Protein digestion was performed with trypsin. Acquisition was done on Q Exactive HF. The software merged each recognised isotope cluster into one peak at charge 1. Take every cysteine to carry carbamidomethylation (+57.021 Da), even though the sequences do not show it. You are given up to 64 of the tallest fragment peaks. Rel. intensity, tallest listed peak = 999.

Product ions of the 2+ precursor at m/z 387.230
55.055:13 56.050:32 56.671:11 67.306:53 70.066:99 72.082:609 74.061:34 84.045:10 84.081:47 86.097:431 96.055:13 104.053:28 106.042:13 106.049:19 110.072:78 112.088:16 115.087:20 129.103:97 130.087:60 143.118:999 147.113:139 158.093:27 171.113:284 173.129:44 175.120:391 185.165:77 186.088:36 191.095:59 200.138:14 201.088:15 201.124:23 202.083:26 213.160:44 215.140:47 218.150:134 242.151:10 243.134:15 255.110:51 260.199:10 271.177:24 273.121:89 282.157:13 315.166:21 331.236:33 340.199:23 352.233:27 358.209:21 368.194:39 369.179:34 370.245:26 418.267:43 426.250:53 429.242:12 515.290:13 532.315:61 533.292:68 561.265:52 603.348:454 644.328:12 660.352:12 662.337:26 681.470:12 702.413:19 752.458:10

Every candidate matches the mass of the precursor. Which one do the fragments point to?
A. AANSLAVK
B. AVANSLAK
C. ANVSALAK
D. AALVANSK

Choice B, AVANSLAK. Count the b and y ions that match: 2 for A, 9 for B, 5 for C and 2 for D.

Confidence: very strong, 99%
Peak annotations:
m/z 72.082: imm(V)
m/z 84.081: imm(K-NH3)
m/z 86.097: imm(L/I)
m/z 129.103: y(1)-H2O
m/z 130.087: y(1)-NH3
m/z 143.118: a(2)
m/z 147.113: y(1)
m/z 158.093: internal AN-CO
m/z 171.113: b(2)
m/z 186.088: internal AN
m/z 200.138: y(2)-H2O
m/z 201.124: y(2)-NH3
m/z 202.083: internal NS
m/z 218.150: y(2)
m/z 242.151: b(3)
m/z 255.110: internal ANS-H2O
m/z 273.121: internal ANS
m/z 315.166: internal NSL
m/z 331.236: y(3)
m/z 418.267: y(4)
m/z 532.315: y(5)
m/z 603.348: y(6)
m/z 702.413: y(7)